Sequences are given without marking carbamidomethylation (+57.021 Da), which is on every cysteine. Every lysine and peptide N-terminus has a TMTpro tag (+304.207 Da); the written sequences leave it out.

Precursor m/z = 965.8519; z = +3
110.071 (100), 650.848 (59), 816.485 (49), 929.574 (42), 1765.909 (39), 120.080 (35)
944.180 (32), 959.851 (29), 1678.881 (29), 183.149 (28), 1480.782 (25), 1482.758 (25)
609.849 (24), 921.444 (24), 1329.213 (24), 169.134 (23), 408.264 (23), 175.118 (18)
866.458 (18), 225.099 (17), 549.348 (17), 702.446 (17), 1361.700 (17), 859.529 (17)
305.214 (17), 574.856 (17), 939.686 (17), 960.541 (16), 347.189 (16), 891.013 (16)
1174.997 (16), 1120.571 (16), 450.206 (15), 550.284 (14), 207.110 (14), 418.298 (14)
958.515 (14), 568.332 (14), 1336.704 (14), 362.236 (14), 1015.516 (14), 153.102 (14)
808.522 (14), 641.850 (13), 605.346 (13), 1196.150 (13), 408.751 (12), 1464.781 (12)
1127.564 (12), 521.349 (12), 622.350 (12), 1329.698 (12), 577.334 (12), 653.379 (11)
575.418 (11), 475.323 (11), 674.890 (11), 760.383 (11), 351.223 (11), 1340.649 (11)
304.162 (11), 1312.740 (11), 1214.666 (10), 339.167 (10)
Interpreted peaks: y1 +R (175.118); y2 +E (304.162); y12 (1482.758); b1 +G (362.236); b2 +I (475.323); b4 +VQ (702.446); b5 +N (816.485); b6 +L (929.574); b8 2+ +HS (577.334); b9 2+ +M(+15.99) (650.848); y9-NH3 (1127.564); y12-H2O (1464.781); y14-CH4SO (1678.881); y15-CH4SO (1765.909); b8-H2O 2+ (568.332); b9-H2O 2+ (641.850); precursor-H2O 3+ (959.851); immonium H (110.071); whole tag (305.214)
Rank 1: GIVQNLHSM(+15.99)LPIQQLQEWGVER [90%]
Mods: oxidation on M9 | Chemical formula: C122[13C]7H208N34[15N]2O37S | Error: -2.0 ppm | Explained intensity: 41% | Bonds covered: 10 of 21 | Protein match: Sedoheptulokinase (SHPK, Q9UHJ6) | Location: 405-426 | Taxon: Homo sapiens | Neutral mass: 2894.534 Da | Stretches of unproven order: V3-Q4, H7-S8, P11-V20

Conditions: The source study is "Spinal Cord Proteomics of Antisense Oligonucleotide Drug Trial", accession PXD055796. The biological material was derived from Homo sapiens. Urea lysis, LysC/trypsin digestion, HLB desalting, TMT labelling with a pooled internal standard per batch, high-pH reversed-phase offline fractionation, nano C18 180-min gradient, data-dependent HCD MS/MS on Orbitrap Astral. The sample: run type: fraction series; material: spinal cord tissue; extract: high-pH reversed-phase peptide fraction; fraction: 24. Enzyme: trypsin. How were the spectra acquired? On Orbitrap Astral, using HCD.